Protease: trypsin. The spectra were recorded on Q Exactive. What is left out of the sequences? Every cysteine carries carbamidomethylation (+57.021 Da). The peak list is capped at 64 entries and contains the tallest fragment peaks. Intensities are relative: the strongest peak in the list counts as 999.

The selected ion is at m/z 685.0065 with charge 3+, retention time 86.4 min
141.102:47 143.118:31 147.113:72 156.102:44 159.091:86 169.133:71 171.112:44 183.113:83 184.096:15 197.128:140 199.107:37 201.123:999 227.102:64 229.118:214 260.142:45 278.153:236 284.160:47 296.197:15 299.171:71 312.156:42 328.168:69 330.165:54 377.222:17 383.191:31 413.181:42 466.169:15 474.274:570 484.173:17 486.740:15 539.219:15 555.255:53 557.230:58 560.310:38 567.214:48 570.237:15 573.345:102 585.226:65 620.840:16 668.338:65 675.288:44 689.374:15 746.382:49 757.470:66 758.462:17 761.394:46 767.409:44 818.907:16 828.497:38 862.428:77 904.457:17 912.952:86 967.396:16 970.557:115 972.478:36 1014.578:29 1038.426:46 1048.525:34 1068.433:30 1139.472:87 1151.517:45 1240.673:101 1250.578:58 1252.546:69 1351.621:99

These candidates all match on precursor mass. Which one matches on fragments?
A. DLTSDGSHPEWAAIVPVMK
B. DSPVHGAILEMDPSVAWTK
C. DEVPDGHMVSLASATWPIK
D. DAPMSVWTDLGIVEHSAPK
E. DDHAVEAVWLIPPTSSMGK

Best fit: A
b and y ions matched: 17 for A, 1 for B, 1 for C, 3 for D and 1 for E.

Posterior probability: 0.99
Peak labels: 147.113 -> y1 | 159.091 -> imm W | 169.133 -> int. VP-28 | 197.128 -> int. VP | 199.107 -> int. PE-28 | 201.123 -> a2 | 227.102 -> int. PE | 229.118 -> b2 | 260.142 -> y2-18 | 278.153 -> y2 | 296.197 -> int. VPV | 312.156 -> b3-18 | 328.168 -> int. PVM | 330.165 -> b3 | 377.222 -> y3 | 413.181 -> int. PEW | 474.274 -> y4 | 555.255 -> int. PEWAA | 573.345 -> y5 | 620.840 -> y11(2+) | 668.338 -> int. PEWAAI | 675.288 -> b13-18(2+) | 689.374 -> y12(2+) | 757.470 -> y7 | 761.394 -> y14(2+) | 818.907 -> y15(2+) | 828.497 -> y8 | 862.428 -> y16(2+) | 912.952 -> y17(2+) | 1014.578 -> y9 | 1240.673 -> y11